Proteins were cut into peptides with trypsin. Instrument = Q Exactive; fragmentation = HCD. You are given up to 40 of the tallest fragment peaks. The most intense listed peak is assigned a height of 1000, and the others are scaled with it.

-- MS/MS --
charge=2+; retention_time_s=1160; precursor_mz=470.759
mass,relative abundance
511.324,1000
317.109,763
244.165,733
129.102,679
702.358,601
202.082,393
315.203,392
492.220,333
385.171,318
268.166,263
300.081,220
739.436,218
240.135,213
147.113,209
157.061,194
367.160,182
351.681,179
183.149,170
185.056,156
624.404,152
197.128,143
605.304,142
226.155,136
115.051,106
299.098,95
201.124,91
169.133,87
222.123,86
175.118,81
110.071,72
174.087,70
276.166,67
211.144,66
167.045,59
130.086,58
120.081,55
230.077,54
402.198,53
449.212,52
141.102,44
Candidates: {"SNDIPVAPK": "secure"}
Modified residues: none
Calculated monoisotopic mass: 939.5025 Da
From protein: Uncharacterized protein (BJF96_g1840, A0A2J8DXG3)
Interpreted peaks: 129.102 = y1-H2O | 130.086 = y1-NH3 | 147.113 = y1 | 169.133 = int(PV-CO) | 174.087 = a2 | 183.149 = int(IP-CO) | 185.056 = b2-NH3 | 197.128 = int(PV) | 202.082 = b2 | 211.144 = int(IP) | 226.155 = y2-H2O | 230.077 = int(ND) | 244.165 = y2 | 268.166 = int(PVA) | 299.098 = b3-H2O | 300.081 = b3-NH3 | 315.203 = y3 | 317.109 = b3 | 511.324 = y5 | 624.404 = y6 | 739.436 = y7